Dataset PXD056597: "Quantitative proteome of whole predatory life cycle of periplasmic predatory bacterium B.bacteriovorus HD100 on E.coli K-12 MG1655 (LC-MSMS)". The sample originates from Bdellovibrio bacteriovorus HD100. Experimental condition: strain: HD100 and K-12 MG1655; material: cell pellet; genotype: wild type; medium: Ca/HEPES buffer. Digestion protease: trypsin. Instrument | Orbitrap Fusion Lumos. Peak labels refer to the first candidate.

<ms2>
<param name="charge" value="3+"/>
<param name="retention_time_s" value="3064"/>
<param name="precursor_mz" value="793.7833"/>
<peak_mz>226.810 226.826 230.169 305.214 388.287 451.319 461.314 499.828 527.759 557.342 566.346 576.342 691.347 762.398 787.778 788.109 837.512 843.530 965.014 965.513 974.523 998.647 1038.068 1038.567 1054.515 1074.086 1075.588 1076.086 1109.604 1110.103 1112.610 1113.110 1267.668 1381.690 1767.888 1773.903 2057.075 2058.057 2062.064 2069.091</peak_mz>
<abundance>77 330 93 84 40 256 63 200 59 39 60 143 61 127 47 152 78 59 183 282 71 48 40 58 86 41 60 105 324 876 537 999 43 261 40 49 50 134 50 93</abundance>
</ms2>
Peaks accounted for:
y1 +K[TMTpro] 451.319
y2 +D 566.346
y3 +K[TMTpro] 998.647
y3²⁺ 499.828
y4²⁺ +D 557.342
b1 +[TMTpro]-R 461.314
b2 +D 576.342
b4 +GE 762.398
b6 +YE 1054.515
b6²⁺ 527.759
b9 +IVD 1381.690
b9²⁺ 691.347
b11²⁺ +K[TMTpro]D 965.014
p-H2O³⁺ 787.778
p-NH3³⁺ 788.109
tag ion 305.214
b11²⁺+i 965.513
Possible peptides: {"[TMTpro]-RDGEYEIVDK[TMTpro]DK[TMTpro]": "confident, 99%"}
PTMs: a TMTpro tag on the N-terminus, a TMTpro tag on K10 and a TMTpro tag on K12; Formula: C86[13C]21H174N20[15N]6O33; Monoisotopic mass: 2378.3263 Da; Precursor mass error: +0.7 ppm; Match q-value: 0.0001; Protein's organism: Bdellovibrio bacteriovorus; Precursor neutral mass: 2378.328 Da